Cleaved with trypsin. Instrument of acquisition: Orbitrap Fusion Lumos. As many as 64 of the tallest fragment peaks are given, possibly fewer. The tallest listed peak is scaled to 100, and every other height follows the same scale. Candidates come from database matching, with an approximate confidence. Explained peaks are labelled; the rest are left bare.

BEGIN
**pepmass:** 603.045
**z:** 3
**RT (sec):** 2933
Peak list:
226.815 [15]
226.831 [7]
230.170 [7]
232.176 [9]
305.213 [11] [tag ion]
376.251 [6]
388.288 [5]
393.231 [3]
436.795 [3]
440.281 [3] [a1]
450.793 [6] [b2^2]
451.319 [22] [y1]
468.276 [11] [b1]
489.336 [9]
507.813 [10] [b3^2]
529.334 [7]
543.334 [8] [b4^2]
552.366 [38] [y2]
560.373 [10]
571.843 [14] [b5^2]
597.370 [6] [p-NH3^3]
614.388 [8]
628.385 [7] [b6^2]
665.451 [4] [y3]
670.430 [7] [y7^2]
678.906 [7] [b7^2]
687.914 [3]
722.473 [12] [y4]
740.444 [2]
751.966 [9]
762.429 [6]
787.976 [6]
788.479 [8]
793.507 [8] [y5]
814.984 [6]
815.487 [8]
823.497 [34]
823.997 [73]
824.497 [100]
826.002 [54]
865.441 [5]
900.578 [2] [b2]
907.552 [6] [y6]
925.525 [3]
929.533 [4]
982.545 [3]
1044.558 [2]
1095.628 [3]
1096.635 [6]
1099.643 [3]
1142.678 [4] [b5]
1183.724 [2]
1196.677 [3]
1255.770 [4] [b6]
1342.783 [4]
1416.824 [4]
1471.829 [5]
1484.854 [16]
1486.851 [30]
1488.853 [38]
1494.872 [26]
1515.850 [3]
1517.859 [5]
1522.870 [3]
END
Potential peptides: {"[+304.2071]-YK[+304.2071]NAGITK[+304.2071]": "very high"}
Elemental formula: C64[13C]21H142N14[15N]6O21
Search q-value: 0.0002
Order not shown by the fragments: none